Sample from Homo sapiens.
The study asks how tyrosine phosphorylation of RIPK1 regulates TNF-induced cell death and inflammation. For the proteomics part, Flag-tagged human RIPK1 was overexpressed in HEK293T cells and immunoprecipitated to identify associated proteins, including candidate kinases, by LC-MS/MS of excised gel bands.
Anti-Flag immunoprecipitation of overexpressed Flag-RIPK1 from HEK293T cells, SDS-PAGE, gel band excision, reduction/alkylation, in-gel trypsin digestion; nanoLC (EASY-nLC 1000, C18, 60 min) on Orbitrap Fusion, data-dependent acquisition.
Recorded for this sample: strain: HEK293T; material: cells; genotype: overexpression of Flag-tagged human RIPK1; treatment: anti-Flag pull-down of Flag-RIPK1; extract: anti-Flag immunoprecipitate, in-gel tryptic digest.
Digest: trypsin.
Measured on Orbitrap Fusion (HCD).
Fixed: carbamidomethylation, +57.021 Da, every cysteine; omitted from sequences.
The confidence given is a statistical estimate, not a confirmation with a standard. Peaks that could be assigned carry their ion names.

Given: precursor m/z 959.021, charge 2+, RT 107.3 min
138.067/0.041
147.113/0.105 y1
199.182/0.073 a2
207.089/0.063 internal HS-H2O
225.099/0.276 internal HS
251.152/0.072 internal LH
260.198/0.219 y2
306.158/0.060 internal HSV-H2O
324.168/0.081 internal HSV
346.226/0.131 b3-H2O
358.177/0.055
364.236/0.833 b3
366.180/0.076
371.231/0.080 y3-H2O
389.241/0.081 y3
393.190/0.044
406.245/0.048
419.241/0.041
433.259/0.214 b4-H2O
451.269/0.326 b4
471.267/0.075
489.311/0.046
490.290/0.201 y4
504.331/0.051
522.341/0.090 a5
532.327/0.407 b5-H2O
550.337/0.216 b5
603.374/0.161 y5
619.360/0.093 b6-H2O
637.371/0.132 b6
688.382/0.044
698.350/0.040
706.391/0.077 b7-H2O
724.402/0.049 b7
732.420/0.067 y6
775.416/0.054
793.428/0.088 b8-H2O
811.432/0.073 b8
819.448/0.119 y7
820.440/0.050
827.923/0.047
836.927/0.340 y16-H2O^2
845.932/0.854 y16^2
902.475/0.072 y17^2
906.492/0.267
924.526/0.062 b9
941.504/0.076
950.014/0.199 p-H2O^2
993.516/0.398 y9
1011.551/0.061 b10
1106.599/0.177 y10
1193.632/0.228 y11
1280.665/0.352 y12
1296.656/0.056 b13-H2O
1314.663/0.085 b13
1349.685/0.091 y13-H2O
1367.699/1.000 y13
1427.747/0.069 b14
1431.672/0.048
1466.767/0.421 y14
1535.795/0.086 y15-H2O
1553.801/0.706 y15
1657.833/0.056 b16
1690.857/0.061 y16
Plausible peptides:
1. LLHSVSSSLSSSELTELK 99%
PTMs: none
Theoretical neutral mass: 1916.0102 Da
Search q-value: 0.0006
Protein match: FAS-associated death domain protein (FADD, Q13158)
Protein positions: 7-24
Taxon: Homo sapiens